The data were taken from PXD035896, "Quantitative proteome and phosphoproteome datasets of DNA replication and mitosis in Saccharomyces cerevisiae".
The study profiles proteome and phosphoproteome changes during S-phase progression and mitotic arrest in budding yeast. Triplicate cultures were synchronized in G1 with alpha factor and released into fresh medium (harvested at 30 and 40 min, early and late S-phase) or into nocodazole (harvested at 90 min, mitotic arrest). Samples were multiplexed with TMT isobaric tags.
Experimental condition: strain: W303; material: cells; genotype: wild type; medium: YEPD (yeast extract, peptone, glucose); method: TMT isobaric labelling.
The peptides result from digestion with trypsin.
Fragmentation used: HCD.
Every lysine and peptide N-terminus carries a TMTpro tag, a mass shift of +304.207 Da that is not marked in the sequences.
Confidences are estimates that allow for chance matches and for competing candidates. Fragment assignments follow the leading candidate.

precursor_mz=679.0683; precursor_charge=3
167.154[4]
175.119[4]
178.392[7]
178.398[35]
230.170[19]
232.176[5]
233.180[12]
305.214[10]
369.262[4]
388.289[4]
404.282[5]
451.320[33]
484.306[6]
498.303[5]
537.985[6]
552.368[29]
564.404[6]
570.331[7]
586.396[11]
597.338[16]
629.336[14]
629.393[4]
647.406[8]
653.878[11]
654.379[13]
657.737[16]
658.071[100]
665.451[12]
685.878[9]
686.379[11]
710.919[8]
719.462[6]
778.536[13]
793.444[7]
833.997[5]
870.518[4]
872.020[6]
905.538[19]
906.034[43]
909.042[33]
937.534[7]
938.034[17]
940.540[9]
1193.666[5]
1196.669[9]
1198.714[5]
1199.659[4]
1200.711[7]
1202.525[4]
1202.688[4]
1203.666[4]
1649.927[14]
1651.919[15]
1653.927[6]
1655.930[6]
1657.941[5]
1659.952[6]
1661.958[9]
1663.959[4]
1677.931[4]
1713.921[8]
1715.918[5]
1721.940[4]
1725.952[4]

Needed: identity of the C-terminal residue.
Lysine, K.

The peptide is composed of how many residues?
Residue count: 9.

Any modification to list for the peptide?
Yes - oxidation on M4.

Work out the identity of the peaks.
305.214,intact tag
369.262,b1 2+
451.320,y1
498.303,b3 2+
552.368,y2
629.336,b5 2+
657.737,p-CH4SO 3+
665.451,y3
685.878,b6 2+
686.379,b6 2+ isotope
778.536,y4
1193.666,b5-CH4SO

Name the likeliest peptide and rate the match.
KEEM(ox)DLITK, probability 0.99

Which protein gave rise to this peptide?
Obg-like ATPase 1 (OLA1, P38219), residues 184 to 192.

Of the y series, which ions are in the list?
y1, y2, y3 and y4.

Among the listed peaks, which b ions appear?
b1, b3, b5 and b6.

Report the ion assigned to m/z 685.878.
The ion at m/z 685.878 is b6 2+, corresponding to the first 6 residues (KEEMDL), charge 2+.